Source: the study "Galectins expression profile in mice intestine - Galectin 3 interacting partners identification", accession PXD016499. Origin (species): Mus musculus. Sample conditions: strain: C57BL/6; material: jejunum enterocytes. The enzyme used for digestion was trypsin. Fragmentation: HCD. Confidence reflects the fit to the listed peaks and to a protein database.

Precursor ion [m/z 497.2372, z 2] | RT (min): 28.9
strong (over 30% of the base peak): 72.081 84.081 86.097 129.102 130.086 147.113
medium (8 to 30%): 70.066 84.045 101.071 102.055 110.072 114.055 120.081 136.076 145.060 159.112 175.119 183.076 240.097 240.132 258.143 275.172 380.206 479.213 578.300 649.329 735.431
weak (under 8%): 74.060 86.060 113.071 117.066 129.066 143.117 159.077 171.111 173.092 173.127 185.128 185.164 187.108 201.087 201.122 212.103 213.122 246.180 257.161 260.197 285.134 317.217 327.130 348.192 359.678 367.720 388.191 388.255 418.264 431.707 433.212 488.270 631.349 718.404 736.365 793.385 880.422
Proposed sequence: [Acetyl]-ASGSAC[Carbamidomethyl]TAVK [99%]
Calculated mass: 992.4597 Da; Error: +0.2 ppm; Intensity explained: 51%; Backbone bonds with an ion: 9 of 9; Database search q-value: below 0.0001; Protein: S-methyl-5'-thioadenosine phosphorylase (Mtap, Q9CQ65); Location: 2-11; Observed mass: 992.460 Da; Stretches of unproven order: none
Matched peaks: {"147.113": "y1+", "246.180": "y2+", "317.217": "y3+", "418.264": "y4+", "578.300": "y5+", "649.329": "y6+", "736.365": "y7+", "793.385": "y8+", "880.422": "y9+", "114.055": "b1+", "201.087": "b2+", "129.102": "y1-H2O+", "130.086": "y1-NH3+", "359.678": "y7-H2O++", "388.191": "y8-H2O++", "431.707": "y9-H2O++", "183.076": "b2-H2O+", "240.097": "b3-H2O+", "327.130": "b4-H2O+", "86.060": "a1+", "173.092": "a2+", "72.081": "imm. V", "74.060": "imm. T", "84.081": "imm. K-NH3"}